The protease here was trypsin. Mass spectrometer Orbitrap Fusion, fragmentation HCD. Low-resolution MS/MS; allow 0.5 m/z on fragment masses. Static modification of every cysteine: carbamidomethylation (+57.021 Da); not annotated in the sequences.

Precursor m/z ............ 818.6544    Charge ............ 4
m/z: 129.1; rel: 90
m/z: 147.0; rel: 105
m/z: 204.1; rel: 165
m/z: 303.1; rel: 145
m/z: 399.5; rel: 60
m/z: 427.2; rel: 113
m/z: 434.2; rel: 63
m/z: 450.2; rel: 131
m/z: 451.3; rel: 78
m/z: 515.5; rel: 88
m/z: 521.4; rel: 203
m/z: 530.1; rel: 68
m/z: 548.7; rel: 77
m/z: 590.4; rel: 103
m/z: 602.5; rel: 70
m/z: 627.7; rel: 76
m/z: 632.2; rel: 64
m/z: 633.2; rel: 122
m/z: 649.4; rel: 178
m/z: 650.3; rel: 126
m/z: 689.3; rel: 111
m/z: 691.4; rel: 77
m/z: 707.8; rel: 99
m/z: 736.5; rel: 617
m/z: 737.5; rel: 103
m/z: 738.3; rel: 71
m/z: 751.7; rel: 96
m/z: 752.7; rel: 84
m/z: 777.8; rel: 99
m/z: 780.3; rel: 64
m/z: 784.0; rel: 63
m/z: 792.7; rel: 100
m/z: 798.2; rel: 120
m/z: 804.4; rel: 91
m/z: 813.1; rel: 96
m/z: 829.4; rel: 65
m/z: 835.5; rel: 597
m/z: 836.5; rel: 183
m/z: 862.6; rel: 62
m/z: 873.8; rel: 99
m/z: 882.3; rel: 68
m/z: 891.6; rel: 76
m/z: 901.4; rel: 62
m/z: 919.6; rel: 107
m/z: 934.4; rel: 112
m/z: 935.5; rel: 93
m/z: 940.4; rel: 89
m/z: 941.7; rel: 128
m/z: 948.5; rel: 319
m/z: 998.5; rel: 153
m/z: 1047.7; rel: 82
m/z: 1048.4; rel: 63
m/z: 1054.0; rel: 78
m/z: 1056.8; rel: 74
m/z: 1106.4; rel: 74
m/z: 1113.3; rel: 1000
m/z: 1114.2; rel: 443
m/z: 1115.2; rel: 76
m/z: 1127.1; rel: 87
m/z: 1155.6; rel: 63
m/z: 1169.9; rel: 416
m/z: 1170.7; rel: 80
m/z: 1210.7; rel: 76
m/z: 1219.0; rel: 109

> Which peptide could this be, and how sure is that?
1. KCLESAIANAENNHDLDVDDLVVSQAFVGK | high, 99%

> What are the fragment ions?
147.0 [y1 +K]; 204.1 [y2 +G]; 303.1 [y3 +V]; 450.2 [y4 +F]; 521.4 [y5 +A]; 649.4 [y6 +Q]; 736.5 [y7 +S]; 835.5 [y8 +V]; 934.4 [y9 +V]; 1047.7 [y10 +L]; 689.3 [b6]; 948.5 [b17^2]; 1113.3 [b20^2 +VDD]; 1169.9 [b21^2 +L]; 1219.0 [b22^2 +V]; 813.1 [b22^3]; 941.7 [b26^3]; 129.1 [y1-H2O]; 737.5 [y7 iso1]; 836.5 [y8 iso1]

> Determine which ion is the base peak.
Ion b20^2 is the peak at m/z 1113.3: the first 20 residues (KCLESAIANAENNHDLDVDD), charge 2+.

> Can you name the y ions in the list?
y1, y2, y3, y4, y5, y6, y7, y8, y9 and y10.

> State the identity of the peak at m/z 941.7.
Identity of m/z 941.7: b26^3 - the first 26 residues (KCLESAIANAENNHDLDVDDLVVSQA), charge 3+.